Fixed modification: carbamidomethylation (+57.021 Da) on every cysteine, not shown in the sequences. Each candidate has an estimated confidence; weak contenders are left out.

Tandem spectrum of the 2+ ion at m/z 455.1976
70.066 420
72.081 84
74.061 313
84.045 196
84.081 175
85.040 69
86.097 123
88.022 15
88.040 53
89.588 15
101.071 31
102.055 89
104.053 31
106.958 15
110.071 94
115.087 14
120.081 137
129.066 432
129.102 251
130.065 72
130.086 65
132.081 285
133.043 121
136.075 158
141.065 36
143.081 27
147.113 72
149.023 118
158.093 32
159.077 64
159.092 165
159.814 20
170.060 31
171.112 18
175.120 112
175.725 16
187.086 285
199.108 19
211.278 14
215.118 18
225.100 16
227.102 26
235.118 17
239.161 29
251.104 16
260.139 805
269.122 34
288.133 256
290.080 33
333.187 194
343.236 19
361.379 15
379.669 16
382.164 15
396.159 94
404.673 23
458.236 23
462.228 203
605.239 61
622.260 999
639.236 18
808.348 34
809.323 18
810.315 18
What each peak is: [(175.12, "y1"), (333.19, "y3"), (462.23, "y4"), (622.26, "y5"), (404.67, "y6^2"), (288.13, "b2"), (158.09, "y1-NH3"), (605.24, "y5-NH3"), (396.16, "y6-NH3^2"), (74.06, "a1"), (260.14, "a2"), (141.07, "internal GT-H2O"), (159.08, "internal GT"), (290.08, "internal CE"), (84.05, "immonium E-H2O"), (102.06, "immonium E"), (133.04, "immonium C(cam)"), (159.09, "immonium W")]
Rank 1: TWCEGTR [0.99]
Molecular formula: C37H56N12O13S
Calculated monoisotopic mass: 908.3811 Da
Intensity explained: 52%
Cleavages seen: 5 of 6
From protein: Hepatocyte growth factor activator serine protease (HGFAC, Q04756)
Protein's organism: Homo sapiens
Residues the ladder does not order: G5-T6

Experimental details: Biological source: Homo sapiens. Enzymatic digestion was performed using trypsin. Instrument for these spectra: Q Exactive. The peak lists were processed by MaxQuant, which moves fragments of known charge to their 1+ m/z.